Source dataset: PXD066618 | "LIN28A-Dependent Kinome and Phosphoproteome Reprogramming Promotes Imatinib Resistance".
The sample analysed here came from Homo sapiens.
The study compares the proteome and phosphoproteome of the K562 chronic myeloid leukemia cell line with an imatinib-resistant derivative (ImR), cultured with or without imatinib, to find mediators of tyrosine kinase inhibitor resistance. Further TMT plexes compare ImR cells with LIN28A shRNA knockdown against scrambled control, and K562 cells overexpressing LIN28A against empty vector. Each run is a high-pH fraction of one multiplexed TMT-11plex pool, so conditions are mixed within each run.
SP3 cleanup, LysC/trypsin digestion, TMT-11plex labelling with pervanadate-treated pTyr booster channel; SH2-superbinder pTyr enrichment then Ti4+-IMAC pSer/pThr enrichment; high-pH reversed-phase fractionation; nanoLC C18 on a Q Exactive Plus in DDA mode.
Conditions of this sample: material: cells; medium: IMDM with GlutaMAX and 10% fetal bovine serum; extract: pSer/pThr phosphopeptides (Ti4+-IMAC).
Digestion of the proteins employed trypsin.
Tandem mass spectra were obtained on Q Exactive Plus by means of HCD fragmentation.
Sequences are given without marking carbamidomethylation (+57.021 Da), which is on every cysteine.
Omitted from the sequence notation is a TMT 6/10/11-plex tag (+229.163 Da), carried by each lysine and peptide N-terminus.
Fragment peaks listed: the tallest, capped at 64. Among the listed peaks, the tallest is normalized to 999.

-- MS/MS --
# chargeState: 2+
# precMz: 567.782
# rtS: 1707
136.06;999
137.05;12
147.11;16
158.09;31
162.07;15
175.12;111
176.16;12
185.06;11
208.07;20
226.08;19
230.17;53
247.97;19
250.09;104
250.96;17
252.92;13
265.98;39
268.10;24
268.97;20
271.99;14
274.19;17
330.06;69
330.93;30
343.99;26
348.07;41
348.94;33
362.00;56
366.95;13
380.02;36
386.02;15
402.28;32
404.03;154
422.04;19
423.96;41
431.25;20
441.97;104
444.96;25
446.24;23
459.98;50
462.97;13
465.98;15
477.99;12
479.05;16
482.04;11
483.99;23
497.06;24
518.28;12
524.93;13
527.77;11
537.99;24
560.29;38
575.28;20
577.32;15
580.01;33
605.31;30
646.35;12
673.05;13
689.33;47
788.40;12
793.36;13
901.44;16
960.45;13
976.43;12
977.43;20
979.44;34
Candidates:
#1 QSDEVGDR: 90%
Formula: C42[13C]4H76N13[15N]O19 | Share of listed intensity explained: 12% | Bond coverage: 4 of 7 | Protein match: Alpha-taxilin (TXLNA, P40222) | Residues: 147-154 | Taxon: Homo sapiens | Observed mass: 1133.549 Da | Order not shown by the fragments: Q1-D3, G6-D7
Fragment annotation: y1 175.12, y4 446.24, y5 575.28, b3 560.29, b4 689.33, b5 788.40, b7 960.45, y1-NH3 158.09, tag ion 230.17